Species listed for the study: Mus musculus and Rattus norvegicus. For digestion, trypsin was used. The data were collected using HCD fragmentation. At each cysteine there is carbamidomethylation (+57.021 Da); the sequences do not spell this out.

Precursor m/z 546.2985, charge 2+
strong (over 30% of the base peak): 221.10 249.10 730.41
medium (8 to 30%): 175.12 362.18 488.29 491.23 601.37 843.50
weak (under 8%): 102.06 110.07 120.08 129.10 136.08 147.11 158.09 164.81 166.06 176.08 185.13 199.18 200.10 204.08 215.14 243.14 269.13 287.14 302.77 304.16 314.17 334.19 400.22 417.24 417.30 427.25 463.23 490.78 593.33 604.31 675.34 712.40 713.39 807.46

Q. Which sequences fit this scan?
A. [Gln->pyro-Glu]-QHIELALER
Match probability: 99%

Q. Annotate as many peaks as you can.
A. 102.06 [immonium E], 110.07 [immonium H], 158.09 [y1-NH3], 175.12 [y1], 185.13 [LA internal], 215.14 [IE-CO internal], 221.10 [a2], 243.14 [IE internal], 249.10 [b2], 287.14 [y2-NH3], 304.16 [y2], 314.17 [ELA internal], 334.19 [a3], 362.18 [b3], 400.22 [y3-NH3], 417.24 [y3], 427.25 [IELA internal], 463.23 [a4], 488.29 [y4], 490.78 [y8++], 491.23 [b4], 601.37 [y5], 604.31 [b5], 675.34 [b6], 712.40 [y6-H2O], 713.39 [y6-NH3], 730.41 [y6], 843.50 [y7]